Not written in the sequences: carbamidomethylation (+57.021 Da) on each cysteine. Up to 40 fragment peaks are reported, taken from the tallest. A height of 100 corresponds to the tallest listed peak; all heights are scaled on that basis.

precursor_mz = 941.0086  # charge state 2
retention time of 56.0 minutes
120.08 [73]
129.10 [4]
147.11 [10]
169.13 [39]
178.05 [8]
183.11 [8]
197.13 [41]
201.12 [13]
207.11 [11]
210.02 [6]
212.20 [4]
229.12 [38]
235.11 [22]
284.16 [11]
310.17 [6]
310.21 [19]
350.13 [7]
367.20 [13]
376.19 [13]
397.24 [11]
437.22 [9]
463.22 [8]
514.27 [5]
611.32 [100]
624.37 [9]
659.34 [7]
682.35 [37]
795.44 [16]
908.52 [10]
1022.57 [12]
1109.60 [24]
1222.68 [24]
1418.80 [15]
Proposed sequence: LDFSPVLSNLLAPFGYK
How sure: 99%
Modifications: none; Calculated monoisotopic mass: 1880.0084 Da; Share of listed intensity explained: 94%; Observed mass: 1880.003 Da; Residues the ladder does not order: L1-D2, P5-V6
Matched peaks: 147.11 = y1, 310.17 = y2, 367.20 = y3, 514.27 = y4, 611.32 = y5, 682.35 = y6, 795.44 = y7, 908.52 = y8, 1022.57 = y9, 1109.60 = y10, 1222.68 = y11, 1418.80 = y13, 229.12 = b2, 376.19 = b3, 463.22 = b4, 659.34 = b6, 129.10 = y1-H2O, 201.12 = a2, 169.13 = internal PV-CO, 197.13 = internal PV, 207.11 = internal FS-CO, 235.11 = internal FS, 284.16 = internal SPV, 310.21 = internal PVL, 350.13 = internal DFS, 397.24 = internal SPVL, 624.37 = internal PVLSNL, 120.08 = imm(F)

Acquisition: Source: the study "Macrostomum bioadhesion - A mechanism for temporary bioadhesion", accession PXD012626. The biological material was derived from Macrostomum lignano. The sample: strain: DV1; material: adhesive footprints. Protein digestion was performed with trypsin. Instrument: Q Exactive (fragmentation by HCD).